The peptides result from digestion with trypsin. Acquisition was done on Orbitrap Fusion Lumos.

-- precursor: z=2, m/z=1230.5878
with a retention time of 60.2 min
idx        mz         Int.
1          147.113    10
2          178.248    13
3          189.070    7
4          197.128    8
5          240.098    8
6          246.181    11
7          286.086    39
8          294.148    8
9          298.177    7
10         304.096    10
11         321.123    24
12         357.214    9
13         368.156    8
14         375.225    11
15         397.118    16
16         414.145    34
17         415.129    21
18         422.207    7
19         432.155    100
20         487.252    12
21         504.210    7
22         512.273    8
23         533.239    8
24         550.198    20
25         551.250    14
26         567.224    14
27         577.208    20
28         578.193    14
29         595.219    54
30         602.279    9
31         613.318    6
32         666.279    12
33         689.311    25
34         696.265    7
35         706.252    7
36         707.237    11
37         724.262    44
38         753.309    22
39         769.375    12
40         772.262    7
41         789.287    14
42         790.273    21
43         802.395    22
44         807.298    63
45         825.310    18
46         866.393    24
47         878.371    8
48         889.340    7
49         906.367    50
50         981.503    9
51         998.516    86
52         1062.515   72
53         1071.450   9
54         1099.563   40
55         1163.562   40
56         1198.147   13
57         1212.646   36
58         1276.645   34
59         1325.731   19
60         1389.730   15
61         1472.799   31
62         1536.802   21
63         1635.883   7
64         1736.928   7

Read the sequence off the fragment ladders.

Precursor (2+) at m/z 1230.5878: neutral mass 2459.161 Da.

The y series is read from the C-terminus and starts from water plus a proton (19.018):
y1 147.113: +128.095 = K
y2 294.148: +147.035 = M(+15.99)
y3 422.207: +128.059 = Q
y4 551.250: +129.043 = E
y5 666.279: +115.029 = D
y6 753.309: +87.030 = S
y7 866.393: +113.084 = L/I
y9 1062.515: +196.122 = possibly P + V
y10 1163.562: +101.047 = T
y11 1276.645: +113.083 = L/I
y12 1389.730: +113.085 = L/I
y13 1536.802: +147.072 = F
y15 1736.928: +200.126 = possibly L/I + S, or T + V
From the last y ion to the intact peptide (MH+): 723.24 = unidentified residues

b ions read from the N-terminal end; the starting point is a proton (1.007):
b? 304.096: +303.089 = unidentified residues
b? 432.155: +128.059 = Q
b? 595.219: +163.064 = Y
b? 724.262: +129.043 = E
b? 825.310: +101.048 = T
b? 1071.450: +246.140 = possibly F + V

Across the two ladders, b 825.310 to the complement of y 1536.802: 99.06 = V

Putting the steps together: <gap 303.089>QYETVFLLT<gap 196.122>LSDEQM[Oxidation]K. This is not a full sequence. L = Leu or Ile.

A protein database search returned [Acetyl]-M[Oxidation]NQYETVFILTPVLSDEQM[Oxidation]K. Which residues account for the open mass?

Gap 303.089 -> [Acetyl]-M[Oxidation]N (303.089)
Gap 196.122 -> PV (196.121)
Whole peptide: calculated 2459.160 Da, measured 2459.161.

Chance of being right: 99%
Peaks accounted for: y1 = 147.113 | PV internal = 197.128 | b2-CH4SO = 240.098 | b2-H2O = 286.086 | y2 = 294.148 | TPV internal = 298.177 | b2 = 304.096 | b3-CH4SO = 368.156 | b3-H2O = 414.145 | b3-NH3 = 415.129 | y3 = 422.207 | b3 = 432.155 | y4-CH4SO = 487.252 | PVLSD internal = 512.273 | y4-H2O = 533.239 | y4 = 551.250 | a4 = 567.224 | b4-H2O = 577.208 | b4-NH3 = 578.193 | b4 = 595.219 | y5-CH4SO = 602.279 | y5 = 666.279 | y6-CH4SO = 689.311 | a5 = 696.265 | b5-H2O = 706.252 | b5-NH3 = 707.237 | b5 = 724.262 | y6 = 753.309 | y7-CH4SO = 802.395 | b6-H2O = 807.298 | b6 = 825.310 | y7 = 866.393 | b7-H2O = 906.367 | y9-CH4SO = 998.516 | y9 = 1062.515 | b8 = 1071.450 | y10-CH4SO = 1099.563 | y10 = 1163.562 | y11-CH4SO = 1212.646 | y11 = 1276.645 | y12-CH4SO = 1325.731 | y12 = 1389.730 | y13-CH4SO = 1472.799 | y13 = 1536.802 | y15 = 1736.928